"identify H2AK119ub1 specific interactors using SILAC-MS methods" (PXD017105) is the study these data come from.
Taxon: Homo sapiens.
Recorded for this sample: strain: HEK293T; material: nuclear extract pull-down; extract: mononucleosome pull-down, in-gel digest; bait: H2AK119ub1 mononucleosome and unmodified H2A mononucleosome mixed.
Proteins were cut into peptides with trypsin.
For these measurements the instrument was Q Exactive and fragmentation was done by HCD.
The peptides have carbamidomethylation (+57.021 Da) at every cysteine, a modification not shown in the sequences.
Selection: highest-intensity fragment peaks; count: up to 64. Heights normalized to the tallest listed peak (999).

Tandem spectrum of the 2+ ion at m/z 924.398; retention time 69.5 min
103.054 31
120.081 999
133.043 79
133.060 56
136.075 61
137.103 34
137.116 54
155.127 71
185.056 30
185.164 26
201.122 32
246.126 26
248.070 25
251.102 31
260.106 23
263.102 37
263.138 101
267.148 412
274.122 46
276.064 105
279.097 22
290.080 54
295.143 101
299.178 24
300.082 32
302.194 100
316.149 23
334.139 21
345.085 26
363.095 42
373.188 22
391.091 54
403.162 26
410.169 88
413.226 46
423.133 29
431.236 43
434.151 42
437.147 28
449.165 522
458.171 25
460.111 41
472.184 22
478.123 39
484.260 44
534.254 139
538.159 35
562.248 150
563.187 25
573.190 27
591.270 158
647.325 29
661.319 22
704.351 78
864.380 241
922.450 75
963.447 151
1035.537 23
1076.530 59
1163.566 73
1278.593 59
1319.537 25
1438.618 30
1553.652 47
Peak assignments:
155.127 → y1
302.194 → y2
431.236 → y3
591.270 → y4
704.351 → y5
864.380 → y6
963.447 → y7
1076.530 → y8
1163.566 → y9
1278.593 → y10
1438.618 → y11
1553.652 → y12
295.143 → b2
410.169 → b3
137.116 → y1-H2O
413.226 → y3-H2O
267.148 → a2
201.122 → internal SL
246.126 → internal CL-CO
248.070 → internal DC-CO
260.106 → internal VC
263.102 → internal FD
274.122 → internal CL
276.064 → internal DC
290.080 → internal CE
316.149 → internal DSL
345.085 → internal CDS-H2O
363.095 → internal CDS
373.188 → internal LVC
391.091 → internal DCD
403.162 → internal LCE
423.133 → internal FDC
434.151 → internal CLC
437.147 → internal CEF
478.123 → internal DCDS
538.159 → internal FDCD
120.081 → imm(F)
133.043 → imm(C(cam))
ID: FFDCDSLVCLCEFK[Label:13C(6)15N(2)] [0.99]
Chemical formula: C75[13C]6H118N16[15N]2O25S3
Monoisotopic mass: 1846.7820 Da
Share of listed intensity explained: 69%
Bonds covered: 12 of 13
Order not shown by the fragments: none